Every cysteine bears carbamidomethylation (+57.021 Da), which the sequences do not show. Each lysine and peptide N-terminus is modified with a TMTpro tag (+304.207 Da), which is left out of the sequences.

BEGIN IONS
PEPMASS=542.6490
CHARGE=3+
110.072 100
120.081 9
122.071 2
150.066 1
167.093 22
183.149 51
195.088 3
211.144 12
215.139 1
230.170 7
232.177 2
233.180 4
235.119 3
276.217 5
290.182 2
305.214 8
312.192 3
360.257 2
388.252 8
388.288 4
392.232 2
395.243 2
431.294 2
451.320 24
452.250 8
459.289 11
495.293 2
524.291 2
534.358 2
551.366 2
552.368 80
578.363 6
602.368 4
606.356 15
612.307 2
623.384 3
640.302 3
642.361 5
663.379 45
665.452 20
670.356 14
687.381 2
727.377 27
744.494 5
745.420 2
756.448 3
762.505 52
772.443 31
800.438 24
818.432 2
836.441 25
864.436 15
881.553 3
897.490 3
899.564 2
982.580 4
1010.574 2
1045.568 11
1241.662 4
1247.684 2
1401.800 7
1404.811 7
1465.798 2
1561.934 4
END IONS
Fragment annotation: {"y1+ +K": 451.320, "y2+ +T": 552.368, "y3+ +I": 665.452, "y4+ +P": 762.505, "y5+ +H": 899.564, "b1+ +M(+15.99)": 452.250, "b3+ +AF": 670.356, "b4+ +G": 727.377, "b5+ +H": 864.436, "y2-H2O+": 534.358, "y4-H2O+": 744.494, "y5-H2O+": 881.553, "b2-CH4SO+": 459.289, "b3-CH4SO+": 606.356, "b4-CH4SO+": 663.379, "b5-CH4SO+": 800.438, "b6-CH4SO+": 897.490, "b7-CH4SO+": 1010.574, "a2+": 495.293, "a3+": 642.361, "a5+": 836.441, "int(GH-CO)": 167.093, "int(PI-CO)": 183.149, "int(GH)": 195.088, "int(PI)": 211.144, "int(IT)": 215.139, "int(HP)": 235.119, "int(PIT)": 312.192, "immonium H": 110.072, "immonium F": 120.081, "cleaved tag": 305.214}
Peptide: M(+15.99)AFGHPITK
Confidence: secure
Formula: C62[13C]14H122N14[15N]4O18S; Intensity explained: 81%; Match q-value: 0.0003; Observed mass: 1624.925 Da; Order not shown by the fragments: A2-F3

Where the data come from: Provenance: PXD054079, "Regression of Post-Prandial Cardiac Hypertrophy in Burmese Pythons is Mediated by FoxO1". The sample was taken from Python bivittatus. Conditions of this sample: material: heart ventricle tissue; mixed: pooled feeding timepoints (TMT multiplex). Digestion: trypsin. Instrument | Q Exactive HF-X. Peaks come from MaxQuant's processed lists, in which most multiply charged fragments are given as 1+.